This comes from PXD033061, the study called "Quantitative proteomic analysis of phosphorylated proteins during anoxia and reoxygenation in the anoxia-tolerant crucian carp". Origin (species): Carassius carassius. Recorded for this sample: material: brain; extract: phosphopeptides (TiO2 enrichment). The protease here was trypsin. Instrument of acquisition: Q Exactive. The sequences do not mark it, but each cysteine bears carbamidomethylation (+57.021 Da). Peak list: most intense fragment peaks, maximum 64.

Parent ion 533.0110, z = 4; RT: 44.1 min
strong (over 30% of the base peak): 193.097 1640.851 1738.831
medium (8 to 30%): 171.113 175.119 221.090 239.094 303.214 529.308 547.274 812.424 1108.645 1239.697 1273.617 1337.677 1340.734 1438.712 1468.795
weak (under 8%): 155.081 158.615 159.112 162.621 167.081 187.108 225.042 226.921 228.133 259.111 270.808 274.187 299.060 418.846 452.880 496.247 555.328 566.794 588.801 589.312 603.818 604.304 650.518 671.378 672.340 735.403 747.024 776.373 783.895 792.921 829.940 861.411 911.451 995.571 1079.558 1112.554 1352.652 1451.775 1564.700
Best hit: AVGYGDQTMLVQRT(+79.97)PEKR
Chance of being right: 99%
Could also be: nothing close
PTMs: phosphorylation on T14
Chemical formula: C87H146N27O31PS
Calculated mass: 2128.0136 Da
Precursor error: +0.6 ppm
Bonds covered: 11 of 17
Protein: non-specific serine/threonine protein kinase (LOC113077355, A0A6P6N8M0)
Residues whose order the peaks leave open: A1-V2, G5-D6, V11-T14, P15-E16
Assigned peaks: 1640.851 y_14-H3PO4; 1738.831 y_14; 193.097 internal GY-CO; 1340.734 y_11-H3PO4; 1337.677 y_10; 1239.697 y_10-H3PO4; 529.308 y_4; 1468.795 y_12-H3PO4; 303.214 y_2; 1108.645 y_9-H3PO4; 1438.712 y_11; 175.119 y_1; 171.113 b_2; 221.090 internal GY; 547.274 y_8^2+; 995.571 y_8-H3PO4; 783.895 y_12^2+; 861.411 y_14-NH3^2+; 603.818 y_9^2+; 228.133 b_3